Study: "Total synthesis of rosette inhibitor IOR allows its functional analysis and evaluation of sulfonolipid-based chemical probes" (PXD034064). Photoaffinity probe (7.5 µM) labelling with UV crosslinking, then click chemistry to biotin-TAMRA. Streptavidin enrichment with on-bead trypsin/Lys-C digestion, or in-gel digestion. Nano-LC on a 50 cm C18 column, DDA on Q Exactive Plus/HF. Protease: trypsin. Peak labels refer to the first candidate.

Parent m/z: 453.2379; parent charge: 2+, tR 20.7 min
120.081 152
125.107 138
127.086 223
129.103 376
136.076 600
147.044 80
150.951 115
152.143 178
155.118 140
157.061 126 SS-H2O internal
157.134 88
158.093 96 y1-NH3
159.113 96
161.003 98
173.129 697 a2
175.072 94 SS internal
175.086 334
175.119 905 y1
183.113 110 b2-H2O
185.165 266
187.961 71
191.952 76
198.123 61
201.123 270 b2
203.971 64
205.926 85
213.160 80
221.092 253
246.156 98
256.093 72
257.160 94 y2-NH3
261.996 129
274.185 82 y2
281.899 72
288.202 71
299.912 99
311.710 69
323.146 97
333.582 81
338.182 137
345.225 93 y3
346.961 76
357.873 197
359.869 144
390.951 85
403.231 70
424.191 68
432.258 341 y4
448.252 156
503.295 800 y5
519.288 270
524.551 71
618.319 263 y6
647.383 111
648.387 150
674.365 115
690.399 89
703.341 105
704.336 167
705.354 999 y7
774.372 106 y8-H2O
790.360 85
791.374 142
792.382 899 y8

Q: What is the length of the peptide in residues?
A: Residue count: 9.

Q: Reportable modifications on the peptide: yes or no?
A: No, nothing to report.

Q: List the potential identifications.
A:
* LSSDASAVR, probability 99%

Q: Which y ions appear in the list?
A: y1, y2, y3, y4, y5, y6, y7 and y8.